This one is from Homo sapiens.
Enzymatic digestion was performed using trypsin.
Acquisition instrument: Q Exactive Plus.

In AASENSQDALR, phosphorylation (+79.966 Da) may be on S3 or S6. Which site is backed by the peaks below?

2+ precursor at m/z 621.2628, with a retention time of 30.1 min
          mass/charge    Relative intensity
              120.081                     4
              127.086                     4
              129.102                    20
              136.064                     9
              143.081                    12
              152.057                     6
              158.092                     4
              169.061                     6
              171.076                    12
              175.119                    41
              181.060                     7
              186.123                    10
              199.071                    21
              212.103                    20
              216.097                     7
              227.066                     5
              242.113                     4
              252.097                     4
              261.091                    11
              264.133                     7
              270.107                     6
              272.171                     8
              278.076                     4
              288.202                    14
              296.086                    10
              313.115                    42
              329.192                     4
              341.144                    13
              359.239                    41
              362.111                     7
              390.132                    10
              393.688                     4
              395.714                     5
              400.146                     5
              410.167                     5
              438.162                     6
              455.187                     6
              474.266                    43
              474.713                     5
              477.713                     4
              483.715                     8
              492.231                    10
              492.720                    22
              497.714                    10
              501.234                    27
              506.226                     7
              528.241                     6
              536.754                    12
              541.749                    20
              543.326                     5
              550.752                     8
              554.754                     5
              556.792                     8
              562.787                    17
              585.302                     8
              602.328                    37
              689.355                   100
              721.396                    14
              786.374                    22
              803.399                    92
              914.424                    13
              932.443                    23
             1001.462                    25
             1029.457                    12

The modification resides on S3; written in full, AAS[Phospho]ENSQDALR. Ion(s) y(6) at 689.355, y(7) at 803.399 and y(8) at 932.443: match for S3, no match for S6.

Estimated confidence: very strong, 99%
Fragment matches:
| m/z | ion |
|---|---|
| 689.355 | y(6) |
| 803.399 | y(7) |
| 474.266 | y(4) |
| 175.119 | y(1) |
| 359.239 | y(3) |
| 602.328 | y(5) |
| 501.234 | y(9)-H3PO4^2 |
| 1001.462 | y(9)-H3PO4 |
| 932.443 | y(8) |
| 786.374 | y(7)-NH3 |
| 212.103 | b(3)-H3PO4 |
| 288.202 | y(2) |
| 914.424 | y(8)-H2O |
| 341.144 | b(4)-H3PO4 |
| 143.081 | b(2) |
| 536.754 | y(10)-H3PO4^2 |
| 585.302 | y(5)-NH3 |
| 216.097 | int. SQ |
| 455.187 | b(5)-H3PO4 |
| 158.092 | y(1)-NH3 |
| 393.688 | y(7)-NH3^2 |